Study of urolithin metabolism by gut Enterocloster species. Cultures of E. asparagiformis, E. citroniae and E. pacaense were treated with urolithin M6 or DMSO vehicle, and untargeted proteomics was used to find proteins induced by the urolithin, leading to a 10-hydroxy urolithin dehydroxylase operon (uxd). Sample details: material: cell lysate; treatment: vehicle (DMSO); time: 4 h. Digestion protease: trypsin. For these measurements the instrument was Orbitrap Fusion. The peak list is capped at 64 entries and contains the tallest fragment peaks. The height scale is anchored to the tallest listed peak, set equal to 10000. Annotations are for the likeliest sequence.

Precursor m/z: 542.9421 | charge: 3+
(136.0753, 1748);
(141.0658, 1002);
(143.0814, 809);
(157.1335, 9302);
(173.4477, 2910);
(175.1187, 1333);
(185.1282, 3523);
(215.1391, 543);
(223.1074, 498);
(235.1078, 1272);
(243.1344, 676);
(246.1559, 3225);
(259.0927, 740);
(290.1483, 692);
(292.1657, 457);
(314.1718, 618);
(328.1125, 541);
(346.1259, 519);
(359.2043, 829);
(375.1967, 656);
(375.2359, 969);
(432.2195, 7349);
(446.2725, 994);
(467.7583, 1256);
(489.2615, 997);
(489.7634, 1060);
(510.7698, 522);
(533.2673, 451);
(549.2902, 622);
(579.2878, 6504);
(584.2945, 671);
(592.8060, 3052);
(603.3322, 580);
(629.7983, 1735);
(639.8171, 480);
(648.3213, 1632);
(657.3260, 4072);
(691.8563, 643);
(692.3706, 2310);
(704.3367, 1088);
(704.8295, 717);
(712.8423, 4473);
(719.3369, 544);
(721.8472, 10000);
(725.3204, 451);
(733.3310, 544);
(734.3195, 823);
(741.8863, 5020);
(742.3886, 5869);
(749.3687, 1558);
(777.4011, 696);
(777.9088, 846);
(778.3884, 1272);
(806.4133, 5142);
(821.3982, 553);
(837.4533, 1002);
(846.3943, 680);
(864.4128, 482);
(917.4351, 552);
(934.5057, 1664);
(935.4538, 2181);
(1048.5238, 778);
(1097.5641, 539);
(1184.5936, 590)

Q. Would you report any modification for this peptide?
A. No modification to report.

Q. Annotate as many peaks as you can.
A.
- 175.1187: y1
- 246.1559: y2
- 375.1967: y3
- 432.2195: y4
- 579.2878: y5
- 290.1483: y5^2+
- 692.3706: y6
- 806.4133: y7
- 934.5057: y8
- 467.7583: y8^2+
- 1097.5641: y9
- 549.2902: y9^2+
- 1184.5936: y10
- 592.8060: y10^2+
- 657.3260: y11^2+
- 721.8472: y12^2+
- 778.3884: y13^2+
- 185.1282: b2
- 314.1718: b3
- 821.3982: b7
- 935.4538: b8
- 1048.5238: b9
- 584.2945: y10-NH3^2+
- 648.3213: y11-H2O^2+
- 712.8423: y12-H2O^2+
- 917.4351: b8-H2O
- 157.1335: a2
- 215.1391: int(LE-CO)
- 243.1344: int(LE)
- 259.0927: int(EE)
- 292.1657: int(YK)
- 328.1125: int(EES-H2O)
- 346.1259: int(EES)
- 136.0753: Y immonium

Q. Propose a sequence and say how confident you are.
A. ALEESYKNLFGEAR - almost certain

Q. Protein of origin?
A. Peptidase M20 dimerisation domain-containing protein (CLOSTASPAR_03152, C0D1L4, [Clostridium] asparagiforme), residues 7 to 20.

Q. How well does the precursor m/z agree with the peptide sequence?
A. The m/z should be 542.9423 in theory, so the error is -0.3 ppm.